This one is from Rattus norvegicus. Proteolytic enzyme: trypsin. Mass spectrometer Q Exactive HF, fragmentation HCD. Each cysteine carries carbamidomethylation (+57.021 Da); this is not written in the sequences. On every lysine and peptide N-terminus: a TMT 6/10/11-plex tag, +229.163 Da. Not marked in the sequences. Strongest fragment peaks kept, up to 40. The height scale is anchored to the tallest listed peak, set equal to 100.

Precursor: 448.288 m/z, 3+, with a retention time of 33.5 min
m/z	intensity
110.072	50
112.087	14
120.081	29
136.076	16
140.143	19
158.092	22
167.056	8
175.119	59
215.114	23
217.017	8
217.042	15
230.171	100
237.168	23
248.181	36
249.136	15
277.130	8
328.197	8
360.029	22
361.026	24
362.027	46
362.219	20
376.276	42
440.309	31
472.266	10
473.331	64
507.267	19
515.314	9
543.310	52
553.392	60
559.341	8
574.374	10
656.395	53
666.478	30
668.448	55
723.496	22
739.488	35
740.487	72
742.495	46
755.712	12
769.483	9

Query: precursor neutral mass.
The m/z less the proton mass (1.00728), all multiplied by 3, is 1341.842 Da.

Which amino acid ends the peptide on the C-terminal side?
Lysine (K).

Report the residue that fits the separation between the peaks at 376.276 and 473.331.
Peak-to-peak difference 97.055; matches proline (P), residue mass 97.053.

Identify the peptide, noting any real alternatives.
* GAGGALLTPK | 0.99

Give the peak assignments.
230.171 whole tag, 237.168 y2++, 376.276 y1, 473.331 y2, 515.314 a5, 543.310 b5, 574.374 y3, 656.395 b6, 769.483 b7

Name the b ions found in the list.
b5, b6 and b7.